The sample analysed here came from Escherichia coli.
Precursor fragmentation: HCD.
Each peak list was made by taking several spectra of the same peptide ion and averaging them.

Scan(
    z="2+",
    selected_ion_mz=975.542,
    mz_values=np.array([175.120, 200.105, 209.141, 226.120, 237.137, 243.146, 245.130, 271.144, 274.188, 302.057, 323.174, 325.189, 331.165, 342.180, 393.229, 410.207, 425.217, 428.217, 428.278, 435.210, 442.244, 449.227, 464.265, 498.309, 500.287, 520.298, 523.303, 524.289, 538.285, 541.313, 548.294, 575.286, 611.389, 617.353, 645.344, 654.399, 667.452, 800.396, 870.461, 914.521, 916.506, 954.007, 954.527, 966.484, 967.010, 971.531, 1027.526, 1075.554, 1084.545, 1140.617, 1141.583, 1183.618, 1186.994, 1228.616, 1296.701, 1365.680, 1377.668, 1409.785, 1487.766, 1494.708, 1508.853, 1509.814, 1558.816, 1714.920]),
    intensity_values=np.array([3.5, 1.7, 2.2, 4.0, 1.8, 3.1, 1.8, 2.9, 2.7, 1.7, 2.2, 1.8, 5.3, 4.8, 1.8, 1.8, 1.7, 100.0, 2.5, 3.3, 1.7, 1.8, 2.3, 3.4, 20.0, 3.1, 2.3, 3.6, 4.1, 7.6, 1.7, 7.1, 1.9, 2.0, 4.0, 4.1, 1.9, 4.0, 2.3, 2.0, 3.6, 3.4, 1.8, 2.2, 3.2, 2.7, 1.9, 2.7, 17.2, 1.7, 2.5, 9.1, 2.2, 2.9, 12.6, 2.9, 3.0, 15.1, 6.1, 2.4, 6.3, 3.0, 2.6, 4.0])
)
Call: [Carbamyl]-GVNKVILVGNLGQDPEVR (55%); alternatively GVNK[Carbamyl]VILVGNLGQDPEVR (40%)
Species: Escherichia coli
Annotation under the best match: 175.120: y1; 200.105: b2; 271.144: internal-VGN; 274.188: y2; 342.180: internal-GNLG; 425.217: b4-NH3; 442.244: b4; 500.287: y4; 523.303: b5-H2O; 524.289: b5-NH3; 541.313: b5; 654.399: b6; 800.396: y7; 1027.526: y9; 1084.545: y10; 1183.618: y11; 1296.701: y12; 1409.785: y13; 1508.853: y14